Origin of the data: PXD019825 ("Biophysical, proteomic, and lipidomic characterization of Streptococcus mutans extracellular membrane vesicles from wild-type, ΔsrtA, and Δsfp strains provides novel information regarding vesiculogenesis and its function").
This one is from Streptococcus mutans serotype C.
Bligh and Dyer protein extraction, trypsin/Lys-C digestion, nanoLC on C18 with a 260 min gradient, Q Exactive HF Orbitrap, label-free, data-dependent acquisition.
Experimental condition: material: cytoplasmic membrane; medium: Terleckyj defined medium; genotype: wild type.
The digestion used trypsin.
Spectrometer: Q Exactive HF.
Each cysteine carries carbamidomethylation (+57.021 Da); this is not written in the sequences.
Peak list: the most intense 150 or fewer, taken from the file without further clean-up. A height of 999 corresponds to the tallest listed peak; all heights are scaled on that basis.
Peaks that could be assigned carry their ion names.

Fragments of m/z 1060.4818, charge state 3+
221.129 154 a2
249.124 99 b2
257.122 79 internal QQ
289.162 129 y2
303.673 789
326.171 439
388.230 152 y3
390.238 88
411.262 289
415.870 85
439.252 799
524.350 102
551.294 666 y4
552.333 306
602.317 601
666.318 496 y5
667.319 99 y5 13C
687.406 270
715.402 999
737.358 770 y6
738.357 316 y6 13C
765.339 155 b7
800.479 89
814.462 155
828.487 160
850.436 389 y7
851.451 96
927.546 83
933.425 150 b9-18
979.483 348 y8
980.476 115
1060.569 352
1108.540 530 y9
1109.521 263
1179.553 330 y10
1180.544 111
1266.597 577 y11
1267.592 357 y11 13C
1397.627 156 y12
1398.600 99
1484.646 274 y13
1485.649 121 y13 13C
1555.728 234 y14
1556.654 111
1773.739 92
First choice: TFSSDNLSVQQQASMASMSAEELADYVNR (confidence 99%)
Modifications: none
Calculated monoisotopic mass: 3178.4183 Da
Precursor mass error: +1.7 ppm
Backbone bonds with an ion: 15 of 28
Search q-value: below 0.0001
Measured neutral mass: 3178.424 Da
Stretches of unproven order: T1-F2, S3-L7, S8-M15, N28-R29